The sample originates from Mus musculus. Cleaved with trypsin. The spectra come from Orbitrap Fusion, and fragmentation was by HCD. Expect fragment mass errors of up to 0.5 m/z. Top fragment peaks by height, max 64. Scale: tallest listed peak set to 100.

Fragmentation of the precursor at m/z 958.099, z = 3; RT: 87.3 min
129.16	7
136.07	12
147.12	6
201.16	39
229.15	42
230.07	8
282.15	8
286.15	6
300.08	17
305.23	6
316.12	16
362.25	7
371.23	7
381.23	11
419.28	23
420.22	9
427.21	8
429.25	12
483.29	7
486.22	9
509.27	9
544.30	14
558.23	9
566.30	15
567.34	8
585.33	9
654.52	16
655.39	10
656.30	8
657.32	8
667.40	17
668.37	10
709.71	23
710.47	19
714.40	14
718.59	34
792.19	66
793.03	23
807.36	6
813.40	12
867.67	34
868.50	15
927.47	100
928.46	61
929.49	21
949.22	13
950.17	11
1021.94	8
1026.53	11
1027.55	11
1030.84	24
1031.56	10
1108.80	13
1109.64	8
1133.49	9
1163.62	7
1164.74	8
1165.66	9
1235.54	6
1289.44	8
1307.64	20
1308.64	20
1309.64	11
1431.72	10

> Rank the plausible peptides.
VEAEDLGVYYCFQGSHFPYTFGGGTK
Probability: 0.99

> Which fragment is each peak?
mz,ion
147.12,y1
305.23,y3
362.25,y4
419.28,y5
566.30,y6
667.40,y7
927.47,y9
867.67,y16^2+
949.22,y17^2+
1030.84,y18^2+
1108.80,y20^2+
229.15,b2
300.08,b3
429.25,b4
544.30,b5
714.40,b7
813.40,b8
129.16,y1-H2O
282.15,b3-H2O
201.16,a2
136.07,Imm-Y
420.22,y5 13C
928.46,y9 13C

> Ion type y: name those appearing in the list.
y1, y3, y4, y5, y6, y7, y9, y16, y17, y18 and y20.

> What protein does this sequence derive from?
EP3-1 light chain variable region (EP3-1VL, B5UB67), residues 83 to 108.